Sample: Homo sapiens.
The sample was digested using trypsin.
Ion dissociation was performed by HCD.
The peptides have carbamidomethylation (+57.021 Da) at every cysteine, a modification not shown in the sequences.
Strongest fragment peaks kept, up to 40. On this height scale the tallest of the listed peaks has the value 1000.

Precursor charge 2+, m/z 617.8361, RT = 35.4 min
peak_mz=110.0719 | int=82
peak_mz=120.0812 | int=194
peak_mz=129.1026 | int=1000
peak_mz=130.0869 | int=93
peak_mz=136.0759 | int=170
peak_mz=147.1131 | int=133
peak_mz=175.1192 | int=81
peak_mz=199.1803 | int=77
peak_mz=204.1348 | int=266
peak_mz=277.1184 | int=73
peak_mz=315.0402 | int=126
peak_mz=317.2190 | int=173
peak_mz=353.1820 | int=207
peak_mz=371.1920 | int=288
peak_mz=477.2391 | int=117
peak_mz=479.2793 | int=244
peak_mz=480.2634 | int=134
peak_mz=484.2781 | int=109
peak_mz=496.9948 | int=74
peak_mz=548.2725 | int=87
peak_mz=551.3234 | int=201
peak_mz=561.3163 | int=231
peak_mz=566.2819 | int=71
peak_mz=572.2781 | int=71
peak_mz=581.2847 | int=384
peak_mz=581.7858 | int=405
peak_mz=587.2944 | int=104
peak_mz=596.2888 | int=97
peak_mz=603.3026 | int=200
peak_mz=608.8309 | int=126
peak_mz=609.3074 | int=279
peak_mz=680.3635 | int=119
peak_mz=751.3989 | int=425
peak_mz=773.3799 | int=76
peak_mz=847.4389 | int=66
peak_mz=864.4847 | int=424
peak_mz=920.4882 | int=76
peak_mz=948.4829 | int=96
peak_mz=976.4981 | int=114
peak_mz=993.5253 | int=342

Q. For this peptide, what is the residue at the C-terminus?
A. Lysine [K].

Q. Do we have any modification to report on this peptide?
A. Yes, the peptide is modified: acetylation on the N-terminus.

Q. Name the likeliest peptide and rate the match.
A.
- [Acetyl]-KAEIAAEYGIK, probability 0.95

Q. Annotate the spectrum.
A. {"y_1-H2O": 129.10, "y_1-NH3": 130.09, "imm(Y)": 136.08, "y_1": 147.11, "y_3": 317.22, "b_3-H2O": 353.18, "b_3": 371.19, "b_4": 484.28, "precursor-H2O(2+)": 608.83, "y_6": 680.36, "y_7": 751.40, "y_8": 864.48, "y_9-NH3": 976.50, "y_9": 993.53}